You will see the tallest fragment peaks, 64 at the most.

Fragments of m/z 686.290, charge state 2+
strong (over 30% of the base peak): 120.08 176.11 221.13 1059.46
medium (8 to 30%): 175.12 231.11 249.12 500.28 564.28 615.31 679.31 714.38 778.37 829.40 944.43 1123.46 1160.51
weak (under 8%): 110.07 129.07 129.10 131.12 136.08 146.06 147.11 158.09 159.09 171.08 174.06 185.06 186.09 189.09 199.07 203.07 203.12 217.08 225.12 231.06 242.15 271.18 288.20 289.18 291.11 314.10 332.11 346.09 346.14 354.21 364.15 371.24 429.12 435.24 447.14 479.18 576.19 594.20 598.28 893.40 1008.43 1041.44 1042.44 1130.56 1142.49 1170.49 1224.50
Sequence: FTDDDVDEM(ox)LR
Confidence in the match: 99%
Molecular formula: C56H86N14O24S
Monoisotopic mass: 1370.5660 Da
Bonds covered: 10 of 10
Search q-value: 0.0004
Protein match: Myosin regulatory light chain sqh (LOC118274584, A0A2H1W6X1)
Location: 136-146
Order not fixed by the main ion series: none
Fragment assignments:
* 120.08 = immonium F
* 158.09 = y1-NH3
* 175.12 = y1
* 189.09 = internal TD-CO
* 199.07 = internal TD-H2O
* 203.07 = internal DD-CO
* 217.08 = internal TD
* 221.13 = a2
* 231.06 = internal DD
* 231.11 = b2-H2O
* 249.12 = b2
* 271.18 = y2-NH3
* 288.20 = y2
* 314.10 = internal TDD-H2O
* 332.11 = internal TDD
* 346.09 = internal DDD
* 346.14 = b3-H2O
* 364.15 = b3
* 371.24 = y3-CH4SO
* 435.24 = y3
* 447.14 = internal TDDD
* 479.18 = b4
* 500.28 = y4-CH4SO
* 564.28 = y4
* 576.19 = b5-H2O
* 594.20 = b5
* 615.31 = y5-CH4SO
* 679.31 = y5
* 714.38 = y6-CH4SO
* 778.37 = y6
* 829.40 = y7-CH4SO
* 893.40 = y7
* 944.43 = y8-CH4SO
* 1008.43 = y8
* 1059.46 = y9-CH4SO
* 1123.46 = y9
* 1160.51 = y10-CH4SO
* 1224.50 = y10

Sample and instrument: Species listed for the study: Spodoptera frugiperda and Trichoplusia ni. Sample details: strain: Sf21; material: cells; extract: tryptic peptides, high pH reversed-phase prefractionated; method: MaxQuant Andromeda peak list, HCD FTMS. Peptides were generated by digestion with trypsin. Fragment m/z values are singly charged equivalents where a charge could be assigned, and as recorded otherwise.